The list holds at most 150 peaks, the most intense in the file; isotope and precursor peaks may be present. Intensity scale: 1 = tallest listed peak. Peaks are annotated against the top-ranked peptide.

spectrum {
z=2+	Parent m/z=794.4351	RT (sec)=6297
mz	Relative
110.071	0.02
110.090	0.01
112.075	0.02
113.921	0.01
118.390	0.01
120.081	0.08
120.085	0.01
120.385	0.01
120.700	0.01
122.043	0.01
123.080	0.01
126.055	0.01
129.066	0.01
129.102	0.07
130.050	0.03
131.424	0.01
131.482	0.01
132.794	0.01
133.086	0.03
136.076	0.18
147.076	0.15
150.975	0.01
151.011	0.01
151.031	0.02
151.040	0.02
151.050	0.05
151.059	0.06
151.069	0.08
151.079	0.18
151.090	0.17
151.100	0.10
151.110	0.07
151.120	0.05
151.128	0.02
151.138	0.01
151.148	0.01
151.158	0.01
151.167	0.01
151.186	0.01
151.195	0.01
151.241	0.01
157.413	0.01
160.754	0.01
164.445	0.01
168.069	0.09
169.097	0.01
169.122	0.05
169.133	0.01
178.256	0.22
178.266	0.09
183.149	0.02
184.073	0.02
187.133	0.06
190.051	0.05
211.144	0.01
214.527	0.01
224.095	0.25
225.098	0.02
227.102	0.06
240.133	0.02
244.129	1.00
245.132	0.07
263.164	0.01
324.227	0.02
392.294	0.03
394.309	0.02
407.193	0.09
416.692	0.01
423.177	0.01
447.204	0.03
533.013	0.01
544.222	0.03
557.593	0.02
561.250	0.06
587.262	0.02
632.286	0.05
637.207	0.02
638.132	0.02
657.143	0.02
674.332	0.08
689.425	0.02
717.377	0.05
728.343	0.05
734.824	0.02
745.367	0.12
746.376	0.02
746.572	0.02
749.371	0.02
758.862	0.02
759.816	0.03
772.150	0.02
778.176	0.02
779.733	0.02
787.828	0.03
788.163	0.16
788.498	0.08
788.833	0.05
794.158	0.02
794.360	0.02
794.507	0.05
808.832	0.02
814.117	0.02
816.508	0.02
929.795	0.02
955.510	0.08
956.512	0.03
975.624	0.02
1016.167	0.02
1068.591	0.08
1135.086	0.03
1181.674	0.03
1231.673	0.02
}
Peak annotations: 120.08 (immonium F) | 129.07 (y1-H2O) | 130.05 (y1-NH3) | 136.08 (immonium Y) | 147.08 (y1) | 169.10 (b2) | 227.10 (y2-NH3) | 244.13 (y2) | 245.13 (y2 isotope) | 324.23 (IPL internal) | 407.19 (y3) | 447.20 (b4) | 561.25 (PFMAN internal) | 632.29 (b6) | 674.33 (PFMANI internal) | 717.38 (a7) | 728.34 (b7-NH3) | 745.37 (b7) | 746.38 (b7 isotope) | 955.51 (b9) | 956.51 (b9 isotope) | 1068.59 (b10) | 1181.67 (b11)
Proposed peptide: APFMANIPLLLYPQ
Match probability: 98%
Modifications: none
Elemental formula: C77H118N16O18S
Precursor mass error: +1.6 ppm
Explained intensity: 43%
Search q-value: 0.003
Protein: Prosaposin (PSAP, P07602)
Residues: 169-182
Order not fixed by the main ion series: A1-P2, F3-M4, A5-N6, P8-L9

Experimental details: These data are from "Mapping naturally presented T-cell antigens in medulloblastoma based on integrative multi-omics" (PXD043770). The biological material was derived from Homo sapiens. Tissue lysed in CHAPS buffer; HLA-I (W6/32) and HLA-II (Tü39/L243) immunoaffinity purification, TFA elution, ultrafiltration; some ZipTip C18 desalted, others direct injection; label-free DDA on Orbitrap Fusion Lumos. Conditions of this sample: material: brain tumor tissue; clinical group: medulloblastoma; extract: HLA class II immunoprecipitation (Tü39 and L243). The experiment did not involve protease digestion of the sample. Fragment spectra were generated by HCD and measured on Orbitrap Fusion Lumos.